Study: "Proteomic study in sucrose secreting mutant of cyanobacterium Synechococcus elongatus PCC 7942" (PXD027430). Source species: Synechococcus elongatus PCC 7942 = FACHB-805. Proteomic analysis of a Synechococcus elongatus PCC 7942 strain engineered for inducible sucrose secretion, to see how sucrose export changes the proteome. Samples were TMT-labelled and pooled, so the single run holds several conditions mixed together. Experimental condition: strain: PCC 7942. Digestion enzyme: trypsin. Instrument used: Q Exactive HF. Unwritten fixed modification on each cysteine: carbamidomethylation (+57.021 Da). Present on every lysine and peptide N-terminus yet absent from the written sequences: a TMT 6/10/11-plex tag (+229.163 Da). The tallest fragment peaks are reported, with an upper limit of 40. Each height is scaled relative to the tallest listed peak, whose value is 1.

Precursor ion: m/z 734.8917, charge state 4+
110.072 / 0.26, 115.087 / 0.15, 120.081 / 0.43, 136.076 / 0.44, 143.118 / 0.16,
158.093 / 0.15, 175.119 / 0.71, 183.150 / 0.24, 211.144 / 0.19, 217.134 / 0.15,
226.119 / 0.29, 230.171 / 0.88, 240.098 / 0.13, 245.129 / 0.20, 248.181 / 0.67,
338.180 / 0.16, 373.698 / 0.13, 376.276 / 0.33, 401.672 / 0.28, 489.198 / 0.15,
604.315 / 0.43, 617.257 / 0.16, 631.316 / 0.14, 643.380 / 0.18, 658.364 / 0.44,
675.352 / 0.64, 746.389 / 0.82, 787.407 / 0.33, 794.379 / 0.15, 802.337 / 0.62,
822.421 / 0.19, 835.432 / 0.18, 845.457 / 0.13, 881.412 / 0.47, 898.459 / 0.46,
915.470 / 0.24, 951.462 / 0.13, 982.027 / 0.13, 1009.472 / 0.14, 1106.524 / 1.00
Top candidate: SSAEAAVEGYKEDLLQEGAQNLR - good
PTMs: only the fixed ones
Calculated monoisotopic mass: 2935.5293 Da
Error: +2.9 ppm
Share of listed intensity explained: 44%
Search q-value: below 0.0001
From protein: DUF1816 domain-containing protein (Synpcc7942_2118, Q31LC1)
Residues: 38-60
Taxon: Synechococcus elongatus
Residues whose order the peaks leave open: S1-E4, G9-D13, G18-L22
Assigned peaks: 175.12 is y1; 658.36 is y6; 787.41 is y7; 915.47 is y8; 982.03 is y15++; 604.32 is b4; 675.35 is b5; 746.39 is b6; 845.46 is b7; 898.46 is b13++; 158.09 is y1-NH3; 136.08 is imm. Y; 230.17 is tag ion